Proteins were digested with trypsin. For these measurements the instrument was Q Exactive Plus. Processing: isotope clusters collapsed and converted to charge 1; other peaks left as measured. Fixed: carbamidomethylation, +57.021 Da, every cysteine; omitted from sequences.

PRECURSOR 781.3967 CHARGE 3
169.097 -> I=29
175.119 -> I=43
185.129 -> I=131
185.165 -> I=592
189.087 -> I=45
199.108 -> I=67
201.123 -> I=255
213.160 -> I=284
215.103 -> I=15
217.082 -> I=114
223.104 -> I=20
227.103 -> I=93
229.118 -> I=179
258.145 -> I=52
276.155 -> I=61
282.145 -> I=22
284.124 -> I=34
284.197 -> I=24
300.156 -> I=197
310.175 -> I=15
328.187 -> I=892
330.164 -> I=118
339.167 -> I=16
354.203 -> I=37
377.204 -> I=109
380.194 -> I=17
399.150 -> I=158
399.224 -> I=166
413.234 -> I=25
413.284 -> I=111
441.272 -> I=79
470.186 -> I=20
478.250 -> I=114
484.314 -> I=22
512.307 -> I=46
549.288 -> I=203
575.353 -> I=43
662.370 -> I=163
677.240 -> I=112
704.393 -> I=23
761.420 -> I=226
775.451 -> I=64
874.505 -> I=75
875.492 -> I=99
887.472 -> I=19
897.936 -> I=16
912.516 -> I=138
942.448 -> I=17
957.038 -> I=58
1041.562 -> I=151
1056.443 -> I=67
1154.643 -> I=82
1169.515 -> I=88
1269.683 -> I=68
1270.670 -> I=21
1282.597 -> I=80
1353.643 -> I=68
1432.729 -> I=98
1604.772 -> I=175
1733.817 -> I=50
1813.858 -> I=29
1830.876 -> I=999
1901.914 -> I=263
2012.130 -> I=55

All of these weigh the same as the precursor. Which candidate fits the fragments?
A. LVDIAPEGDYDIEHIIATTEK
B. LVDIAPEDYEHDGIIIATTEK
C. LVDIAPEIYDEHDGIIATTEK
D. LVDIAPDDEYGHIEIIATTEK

(A)

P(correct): 99%
Annotation: 169.097 [internal AP]; 185.129 [internal IA]; 185.165 [a_2]; 199.108 [internal PE-CO]; 201.123 [internal DI-CO]; 213.160 [b_2]; 215.103 [internal VD]; 227.103 [internal PE]; 229.118 [internal DI]; 258.145 [y_2-H2O]; 276.155 [y_2]; 284.124 [internal PEG]; 300.156 [internal DIA]; 310.175 [b_3-H2O]; 328.187 [b_3]; 377.204 [y_3]; 380.194 [internal IEH]; 399.150 [internal PEGD]; 399.224 [internal VDIA]; 441.272 [b_4]; 478.250 [y_4]; 484.314 [a_5]; 512.307 [b_5]; 549.288 [y_5]; 662.370 [y_6]; 677.240 [internal PEGDYD]; 775.451 [y_7]; 912.516 [y_8]; 942.448 [y_17-H2O^2]; 1041.562 [y_9]; 1154.643 [y_10]; 1432.729 [y_12]; 1604.772 [y_14]; 1733.817 [y_15]; 1813.858 [y_16-NH3]; 1830.876 [y_16]; 1901.914 [y_17]